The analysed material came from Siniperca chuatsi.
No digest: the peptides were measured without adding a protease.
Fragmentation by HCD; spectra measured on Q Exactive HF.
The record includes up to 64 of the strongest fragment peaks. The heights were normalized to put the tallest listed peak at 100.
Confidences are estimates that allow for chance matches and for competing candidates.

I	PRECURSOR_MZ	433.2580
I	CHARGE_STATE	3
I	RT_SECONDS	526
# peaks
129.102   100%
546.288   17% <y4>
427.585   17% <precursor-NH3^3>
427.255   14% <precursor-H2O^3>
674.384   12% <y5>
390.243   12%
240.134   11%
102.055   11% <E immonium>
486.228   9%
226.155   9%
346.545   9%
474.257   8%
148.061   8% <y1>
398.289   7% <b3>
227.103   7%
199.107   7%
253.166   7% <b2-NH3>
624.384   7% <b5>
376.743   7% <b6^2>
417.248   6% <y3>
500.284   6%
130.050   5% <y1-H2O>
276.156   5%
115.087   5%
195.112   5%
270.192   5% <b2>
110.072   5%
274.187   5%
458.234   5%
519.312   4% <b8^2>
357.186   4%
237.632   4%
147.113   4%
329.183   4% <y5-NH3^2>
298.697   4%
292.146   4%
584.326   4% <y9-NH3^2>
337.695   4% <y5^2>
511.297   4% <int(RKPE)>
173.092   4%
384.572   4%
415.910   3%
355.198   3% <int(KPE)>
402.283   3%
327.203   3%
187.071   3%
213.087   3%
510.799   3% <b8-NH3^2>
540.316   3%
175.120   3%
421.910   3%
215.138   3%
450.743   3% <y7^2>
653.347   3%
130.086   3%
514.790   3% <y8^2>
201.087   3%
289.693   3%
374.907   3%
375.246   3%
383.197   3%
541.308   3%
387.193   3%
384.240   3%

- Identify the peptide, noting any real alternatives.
  LRKPEKERIE (secure, 99%)

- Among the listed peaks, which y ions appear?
  y1, y3, y4, y5, y7 and y8.

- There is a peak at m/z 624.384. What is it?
  The peak at m/z 624.384 is assigned to b5, which represents the first 5 residues (LRKPE), charge 1+.

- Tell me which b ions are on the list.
  b2, b3, b5, b6 and b8.

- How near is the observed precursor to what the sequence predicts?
  Against the calculated m/z of 433.2577, the error is +0.6 ppm.